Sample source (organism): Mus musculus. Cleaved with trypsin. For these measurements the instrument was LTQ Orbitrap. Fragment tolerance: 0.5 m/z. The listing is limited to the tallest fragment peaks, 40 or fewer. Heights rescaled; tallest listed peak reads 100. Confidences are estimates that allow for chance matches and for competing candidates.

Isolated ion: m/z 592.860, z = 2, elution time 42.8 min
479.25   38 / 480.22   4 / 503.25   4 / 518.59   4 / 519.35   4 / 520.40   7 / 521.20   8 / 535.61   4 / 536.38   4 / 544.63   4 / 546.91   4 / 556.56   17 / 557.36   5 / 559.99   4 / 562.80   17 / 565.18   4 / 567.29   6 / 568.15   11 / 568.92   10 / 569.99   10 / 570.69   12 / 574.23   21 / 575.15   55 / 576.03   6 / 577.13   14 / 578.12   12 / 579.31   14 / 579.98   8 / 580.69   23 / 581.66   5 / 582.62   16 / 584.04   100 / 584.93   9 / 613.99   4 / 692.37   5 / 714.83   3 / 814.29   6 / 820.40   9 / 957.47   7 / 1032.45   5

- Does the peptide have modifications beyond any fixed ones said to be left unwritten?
  Yes, this peptide carries a heavy SILAC label on K10.

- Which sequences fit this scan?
  LNHQAELLLK[Label:13C(6)]
Chance of being right: 99%

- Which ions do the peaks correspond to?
  584.04 (parent-18(2+)), 479.25 (y8(2+)), 820.40 (y7), 957.47 (y8), 692.37 (y6), 1032.45 (b9)

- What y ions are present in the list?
  y6, y7 and y8.